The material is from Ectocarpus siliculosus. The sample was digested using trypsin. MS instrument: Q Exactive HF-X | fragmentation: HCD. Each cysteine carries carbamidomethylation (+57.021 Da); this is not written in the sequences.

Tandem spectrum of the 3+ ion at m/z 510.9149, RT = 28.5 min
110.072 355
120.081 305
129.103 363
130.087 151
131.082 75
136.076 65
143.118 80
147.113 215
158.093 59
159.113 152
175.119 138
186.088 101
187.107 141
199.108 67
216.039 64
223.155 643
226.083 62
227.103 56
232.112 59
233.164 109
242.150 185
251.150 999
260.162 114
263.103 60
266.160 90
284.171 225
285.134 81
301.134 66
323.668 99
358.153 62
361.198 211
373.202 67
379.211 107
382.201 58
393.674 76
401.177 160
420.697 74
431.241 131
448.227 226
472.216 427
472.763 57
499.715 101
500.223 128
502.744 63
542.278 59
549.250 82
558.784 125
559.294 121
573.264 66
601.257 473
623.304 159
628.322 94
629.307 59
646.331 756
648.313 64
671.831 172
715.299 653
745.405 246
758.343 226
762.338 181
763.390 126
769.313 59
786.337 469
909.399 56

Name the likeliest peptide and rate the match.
{"REDAENAVSQFHK": 0.99}

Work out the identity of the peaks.
Imm-H = 110.072; Imm-F = 120.081; y1-H2O+ = 129.103; y1-NH3+ = 130.087; y1+ = 147.113; int. NA-CO = 158.093; int. VS-CO = 159.113; int. NA = 186.088; int. VS = 187.107; y2-H2O+ = 266.160; y2+ = 284.171; int. FH = 285.134; b5++ = 301.134; y5++ = 323.668; b6++ = 358.153; y6++ = 373.202; b7++ = 393.674; b3+ = 401.177; y3+ = 431.241; b4+ = 472.216; int. SQFH = 500.223; y4-NH3+ = 542.278; y4+ = 559.294; a5+ = 573.264; b5+ = 601.257; y11++ = 623.304; y5-H2O+ = 628.322; y5-NH3+ = 629.307; y5+ = 646.331; b6+ = 715.299; y6+ = 745.405; a7+ = 758.343; b7-NH3+ = 769.313; b7+ = 786.337

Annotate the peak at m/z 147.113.
Identity of m/z 147.113: y1+ - the last residue (K), charge 1+.

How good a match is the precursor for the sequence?
The calculated m/z equals 510.9147; accordingly, the error equals +0.4 ppm.